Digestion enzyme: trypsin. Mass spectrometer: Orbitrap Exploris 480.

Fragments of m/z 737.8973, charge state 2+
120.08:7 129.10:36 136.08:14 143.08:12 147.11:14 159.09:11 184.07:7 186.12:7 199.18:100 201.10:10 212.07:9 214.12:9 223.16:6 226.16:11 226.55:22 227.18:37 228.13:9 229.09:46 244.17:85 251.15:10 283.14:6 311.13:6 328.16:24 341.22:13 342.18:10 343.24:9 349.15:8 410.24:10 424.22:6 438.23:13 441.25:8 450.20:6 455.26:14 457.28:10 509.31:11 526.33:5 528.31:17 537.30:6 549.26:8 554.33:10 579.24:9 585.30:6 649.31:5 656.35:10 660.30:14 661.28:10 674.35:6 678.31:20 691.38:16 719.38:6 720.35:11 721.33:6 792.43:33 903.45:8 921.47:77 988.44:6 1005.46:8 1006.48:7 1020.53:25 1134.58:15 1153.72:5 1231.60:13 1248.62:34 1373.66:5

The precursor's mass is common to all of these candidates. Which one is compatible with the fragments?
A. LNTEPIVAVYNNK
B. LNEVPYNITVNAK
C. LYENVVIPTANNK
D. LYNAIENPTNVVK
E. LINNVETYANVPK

Choice E, LINNVETYANVPK. b and y ions matched in the spectrum: 2 for A, 2 for B, 1 for C, 1 for D and 15 for E.

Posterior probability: 0.99
Fragment matches: 199.18 (a(2)), 244.17 (y(2)), 921.47 (y(8)), 229.09 (int NN), 227.18 (b(2)), 129.10 (y(1)-18), 1248.62 (y(11)), 792.43 (y(7)), 1020.53 (y(9)), 328.16 (int NNV), 528.31 (y(5)), 691.38 (y(6)), 1134.58 (y(10)), 136.08 (imm Y), 147.11 (y(1)), 455.26 (b(4)), 341.22 (b(3)), 1231.60 (y(11)-17), 438.23 (b(4)-17), 226.16 (y(2)-18), 554.33 (b(5)), 342.18 (int INN), 457.28 (y(4)), 201.10 (int NN-28), 214.12 (int NV), 343.24 (y(3)), 228.13 (int IN), 903.45 (y(8)-18), 441.25 (int INNV), 349.15 (int YAN), 186.12 (int NV-28), 674.35 (y(6)-17), 450.20 (int TYAN), 537.30 (b(5)-17)